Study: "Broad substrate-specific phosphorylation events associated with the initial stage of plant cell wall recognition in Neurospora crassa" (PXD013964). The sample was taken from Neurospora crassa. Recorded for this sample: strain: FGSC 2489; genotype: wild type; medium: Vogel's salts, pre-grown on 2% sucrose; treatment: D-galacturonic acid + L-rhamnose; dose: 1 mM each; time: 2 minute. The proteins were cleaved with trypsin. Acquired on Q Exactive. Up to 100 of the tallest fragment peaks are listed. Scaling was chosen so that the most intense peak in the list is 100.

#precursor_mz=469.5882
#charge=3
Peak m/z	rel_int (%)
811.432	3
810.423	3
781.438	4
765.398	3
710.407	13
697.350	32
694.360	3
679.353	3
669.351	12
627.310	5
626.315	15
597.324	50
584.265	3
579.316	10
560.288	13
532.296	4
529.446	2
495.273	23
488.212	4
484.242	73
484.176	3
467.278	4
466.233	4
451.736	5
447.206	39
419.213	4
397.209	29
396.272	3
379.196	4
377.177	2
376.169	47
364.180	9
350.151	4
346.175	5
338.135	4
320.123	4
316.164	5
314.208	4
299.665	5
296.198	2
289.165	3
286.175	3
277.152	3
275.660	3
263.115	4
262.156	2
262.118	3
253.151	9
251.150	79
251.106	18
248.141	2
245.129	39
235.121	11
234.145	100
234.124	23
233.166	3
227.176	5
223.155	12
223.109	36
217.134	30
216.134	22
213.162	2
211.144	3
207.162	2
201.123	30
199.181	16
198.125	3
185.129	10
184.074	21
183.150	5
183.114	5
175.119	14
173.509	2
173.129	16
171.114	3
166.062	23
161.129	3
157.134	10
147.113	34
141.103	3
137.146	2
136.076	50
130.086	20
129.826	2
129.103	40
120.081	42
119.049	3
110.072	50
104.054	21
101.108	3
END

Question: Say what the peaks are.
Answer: 234.145 [y2]; 251.150 [b2]; 484.242 [y4]; 597.324 [y5]; 136.076 [imm. Y]; 110.072 [imm. H]; 376.169 [internal PFM]; 120.081 [imm. F]; 129.103 [y1-18]; 447.206 [internal PFMA]; 245.129 [internal PF]; 147.113 [y1]; 697.350 [b6]; 217.134 [internal PF-28]; 201.123 [internal LS]; 397.209 [y3]; 495.273 [b4]; 216.134 [y2-18]; 104.054 [imm. M]; 130.086 [y1-17]; 173.129 [internal LS-28]; 199.181 [internal LL-28]; 626.315 [b5]; 560.288 [internal PFMAL]; 710.407 [y6]; 669.351 [a6]; 223.155 [a2]; 235.121 [internal HP]; 185.129 [internal AL]; 579.316 [y5-18]; 157.134 [internal AL-28]; 227.176 [internal LL]; 183.114 [internal LS-18]; 379.196 [y3-18]; 338.135 [internal SYS]; 466.233 [y4-18]; 467.278 [a4]; 320.123 [internal SYS-18]; 781.438 [y7]; 314.208 [internal LLS]; 350.151 [internal FMA]; 810.423 [b7]; 101.108 [imm. K]; 296.198 [internal LLS-18]; 248.141 [b4^2]

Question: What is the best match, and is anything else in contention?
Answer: IHPFMALLSYSK 99%

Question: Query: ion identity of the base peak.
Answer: m/z 234.145 is y2: the last 2 residues (SK), charge 1+.

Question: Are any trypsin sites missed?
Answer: Zero.